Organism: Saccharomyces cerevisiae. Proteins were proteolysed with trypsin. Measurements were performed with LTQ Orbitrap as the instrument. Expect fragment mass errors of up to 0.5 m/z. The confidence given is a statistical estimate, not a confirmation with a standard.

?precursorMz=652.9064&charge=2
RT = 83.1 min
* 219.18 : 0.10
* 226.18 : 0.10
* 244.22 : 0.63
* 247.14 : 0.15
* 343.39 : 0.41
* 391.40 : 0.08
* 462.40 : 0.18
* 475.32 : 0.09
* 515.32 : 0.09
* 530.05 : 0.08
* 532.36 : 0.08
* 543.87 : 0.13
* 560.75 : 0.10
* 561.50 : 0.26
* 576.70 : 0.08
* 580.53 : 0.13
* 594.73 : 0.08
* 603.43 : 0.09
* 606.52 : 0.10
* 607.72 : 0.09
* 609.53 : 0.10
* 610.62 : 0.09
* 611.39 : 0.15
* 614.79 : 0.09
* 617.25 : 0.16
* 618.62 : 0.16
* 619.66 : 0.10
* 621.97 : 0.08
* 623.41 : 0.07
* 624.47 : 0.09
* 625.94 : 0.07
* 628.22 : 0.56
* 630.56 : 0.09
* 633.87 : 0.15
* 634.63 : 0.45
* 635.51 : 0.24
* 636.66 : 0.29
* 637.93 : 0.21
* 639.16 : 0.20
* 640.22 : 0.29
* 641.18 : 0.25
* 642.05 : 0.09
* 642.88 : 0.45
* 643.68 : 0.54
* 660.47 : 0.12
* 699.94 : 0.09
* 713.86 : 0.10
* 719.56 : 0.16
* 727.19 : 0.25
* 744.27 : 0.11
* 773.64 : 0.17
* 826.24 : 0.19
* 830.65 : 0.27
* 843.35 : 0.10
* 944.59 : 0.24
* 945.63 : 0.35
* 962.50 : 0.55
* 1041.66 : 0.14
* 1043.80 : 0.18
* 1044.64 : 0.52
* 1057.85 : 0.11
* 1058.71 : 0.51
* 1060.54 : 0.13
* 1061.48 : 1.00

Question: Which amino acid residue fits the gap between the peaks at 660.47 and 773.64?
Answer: The spacing of 113.17 matches leucine or isoleucine (L/I), whose residue mass is 113.08.

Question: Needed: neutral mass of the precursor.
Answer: Mass (neutral) 1303.798 Da, computed as (m/z − 1.00728) × 2.

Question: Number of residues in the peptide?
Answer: It contains 12 residues.

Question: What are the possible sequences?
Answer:
#1 VFNNGIVVLVPK(+6) (99%)

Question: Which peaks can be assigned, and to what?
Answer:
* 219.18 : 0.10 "a2"
* 226.18 : 0.10 "?"
* 244.22 : 0.63 "?"
* 247.14 : 0.15 "b2"
* 343.39 : 0.41 "?"
* 391.40 : 0.08 "?"
* 462.40 : 0.18 "y4"
* 475.32 : 0.09 "b4"
* 515.32 : 0.09 "b5-NH3"
* 530.05 : 0.08 "y10^2"
* 532.36 : 0.08 "b5"
* 543.87 : 0.13 "?"
* 560.75 : 0.10 "?"
* 561.50 : 0.26 "y5"
* 576.70 : 0.08 "?"
* 580.53 : 0.13 "?"
* 594.73 : 0.08 "?"
* 603.43 : 0.09 "y11^2"
* 606.52 : 0.10 "?"
* 607.72 : 0.09 "?"
* 609.53 : 0.10 "?"
* 610.62 : 0.09 "?"
* 611.39 : 0.15 "?"
* 614.79 : 0.09 "?"
* 617.25 : 0.16 "?"
* 618.62 : 0.16 "?"
* 619.66 : 0.10 "?"
* 621.97 : 0.08 "?"
* 623.41 : 0.07 "?"
* 624.47 : 0.09 "?"
* 625.94 : 0.07 "?"
* 628.22 : 0.56 "?"
* 630.56 : 0.09 "?"
* 633.87 : 0.15 "?"
* 634.63 : 0.45 "?"
* 635.51 : 0.24 "?"
* 636.66 : 0.29 "?"
* 637.93 : 0.21 "?"
* 639.16 : 0.20 "?"
* 640.22 : 0.29 "?"
* 641.18 : 0.25 "?"
* 642.05 : 0.09 "?"
* 642.88 : 0.45 "?"
* 643.68 : 0.54 "precursor-H2O^2"
* 660.47 : 0.12 "y6"
* 699.94 : 0.09 "?"
* 713.86 : 0.10 "?"
* 719.56 : 0.16 "?"
* 727.19 : 0.25 "?"
* 744.27 : 0.11 "?"
* 773.64 : 0.17 "y7"
* 826.24 : 0.19 "?"
* 830.65 : 0.27 "y8"
* 843.35 : 0.10 "?"
* 944.59 : 0.24 "y9"
* 945.63 : 0.35 "?"
* 962.50 : 0.55 "?"
* 1041.66 : 0.14 "y10-NH3"
* 1043.80 : 0.18 "?"
* 1044.64 : 0.52 "?"
* 1057.85 : 0.11 "?"
* 1058.71 : 0.51 "y10"
* 1060.54 : 0.13 "?"
* 1061.48 : 1.00 "?"

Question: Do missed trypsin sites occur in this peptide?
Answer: Zero missed sites.

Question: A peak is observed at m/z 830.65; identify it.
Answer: m/z 830.65 is y8: the last 8 residues (GIVVLVPK), charge 1+.